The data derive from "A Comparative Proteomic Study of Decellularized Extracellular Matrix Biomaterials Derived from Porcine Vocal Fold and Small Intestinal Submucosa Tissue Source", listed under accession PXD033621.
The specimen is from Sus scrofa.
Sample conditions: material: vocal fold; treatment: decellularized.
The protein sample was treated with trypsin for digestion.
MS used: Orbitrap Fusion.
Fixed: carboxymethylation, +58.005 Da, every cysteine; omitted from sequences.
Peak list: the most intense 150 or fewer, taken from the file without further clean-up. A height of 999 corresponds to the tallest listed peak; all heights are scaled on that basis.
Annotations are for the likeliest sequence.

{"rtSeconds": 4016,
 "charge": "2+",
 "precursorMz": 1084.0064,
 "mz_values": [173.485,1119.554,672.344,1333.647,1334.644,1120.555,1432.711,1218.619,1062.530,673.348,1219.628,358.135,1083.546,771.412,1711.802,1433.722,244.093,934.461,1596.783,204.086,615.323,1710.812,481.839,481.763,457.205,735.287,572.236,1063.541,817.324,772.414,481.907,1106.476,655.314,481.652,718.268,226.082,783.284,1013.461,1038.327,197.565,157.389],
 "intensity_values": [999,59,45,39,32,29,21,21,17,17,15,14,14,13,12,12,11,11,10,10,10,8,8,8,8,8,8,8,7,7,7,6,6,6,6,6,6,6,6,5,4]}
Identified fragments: 615.323 y5, 672.344 y6, 771.412 y7, 1062.530 y10, 1119.554 y11, 1218.619 y12, 1333.647 y13, 1432.711 y14, 1710.812 y16, 244.093 b2, 358.135 b3, 457.205 b4, 572.236 b5, 735.287 b6, 655.314 y6-NH3, 226.082 b2-H2O, 718.268 b6-NH3, 673.348 y6+i, 772.414 y7+i, 1063.541 y10+i, 1120.555 y11+i, 1219.628 y12+i, 1334.644 y13+i, 1433.722 y14+i, 1711.802 y16+i
Top hit: NENVDYVDVGGAYVGPTQNR
Chance of being right: 99%
Formula: C92H139N27O34 | Mass error: +0.2 ppm | Bond coverage: 12 of 19